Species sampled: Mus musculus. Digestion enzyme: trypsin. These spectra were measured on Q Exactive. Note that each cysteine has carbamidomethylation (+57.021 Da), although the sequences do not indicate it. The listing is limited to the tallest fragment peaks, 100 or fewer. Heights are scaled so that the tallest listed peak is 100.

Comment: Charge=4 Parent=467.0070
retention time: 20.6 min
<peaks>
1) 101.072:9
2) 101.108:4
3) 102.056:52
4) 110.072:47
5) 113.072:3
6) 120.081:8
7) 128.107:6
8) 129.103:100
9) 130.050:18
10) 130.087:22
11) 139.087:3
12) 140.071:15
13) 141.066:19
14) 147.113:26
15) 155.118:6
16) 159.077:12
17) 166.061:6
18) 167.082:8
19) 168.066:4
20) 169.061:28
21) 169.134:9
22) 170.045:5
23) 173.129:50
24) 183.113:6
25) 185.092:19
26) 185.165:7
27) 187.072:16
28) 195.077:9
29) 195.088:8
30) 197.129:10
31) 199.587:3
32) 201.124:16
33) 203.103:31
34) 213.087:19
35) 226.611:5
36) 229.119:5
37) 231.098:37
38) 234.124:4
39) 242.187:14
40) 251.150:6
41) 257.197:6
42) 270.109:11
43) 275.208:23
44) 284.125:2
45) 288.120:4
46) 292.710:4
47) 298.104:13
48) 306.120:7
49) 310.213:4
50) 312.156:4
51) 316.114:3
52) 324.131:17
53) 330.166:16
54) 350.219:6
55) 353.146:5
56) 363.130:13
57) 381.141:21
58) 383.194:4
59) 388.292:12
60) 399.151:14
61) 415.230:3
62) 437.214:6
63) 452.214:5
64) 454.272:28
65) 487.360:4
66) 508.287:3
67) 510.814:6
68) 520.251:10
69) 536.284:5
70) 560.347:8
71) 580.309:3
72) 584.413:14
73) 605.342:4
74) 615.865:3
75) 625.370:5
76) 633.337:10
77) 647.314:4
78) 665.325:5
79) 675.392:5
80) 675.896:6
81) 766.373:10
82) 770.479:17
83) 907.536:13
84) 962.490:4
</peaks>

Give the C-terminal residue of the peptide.
Residue: lysine (K).

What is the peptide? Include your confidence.
EGETVTEVIHGEPVIKK
Confidence: almost certain, 99%

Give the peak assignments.
147.113 -> y1+ | 275.208 -> y2+ | 388.292 -> y3+ | 487.360 -> y4+ | 584.413 -> y5+ | 292.710 -> y5++ | 770.479 -> y7+ | 907.536 -> y8+ | 454.272 -> y8++ | 510.814 -> y9++ | 560.347 -> y10++ | 675.392 -> y12++ | 187.072 -> b2+ | 316.114 -> b3+ | 129.103 -> y1-H2O+ | 130.087 -> y1-NH3+ | 257.197 -> y2-H2O+ | 615.865 -> y11-H2O++ | 169.061 -> b2-H2O+ | 298.104 -> b3-H2O+ | 399.151 -> b4-H2O+ | 102.056 -> a1+ | 159.077 -> a2+ | 288.120 -> a3+ | 284.125 -> internal GEP | 306.120 -> internal HGE-H2O | 310.213 -> internal PVI | 312.156 -> internal ETV-H2O | 324.131 -> internal HGE | 330.166 -> internal ETV | 350.219 -> internal VIH | 383.194 -> internal GEPV | 437.214 -> internal IHGE | 101.108 -> immonium K | 110.072 -> immonium H | 675.896 -> y12++ isotope

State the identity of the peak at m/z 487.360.
The annotation at m/z 487.360 is y4+, which stands for the last 4 residues (VIKK), charge 1+.

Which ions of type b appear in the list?
b2 and b3.

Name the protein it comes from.
Periostin (Postn, Q62009), residues 718 to 734.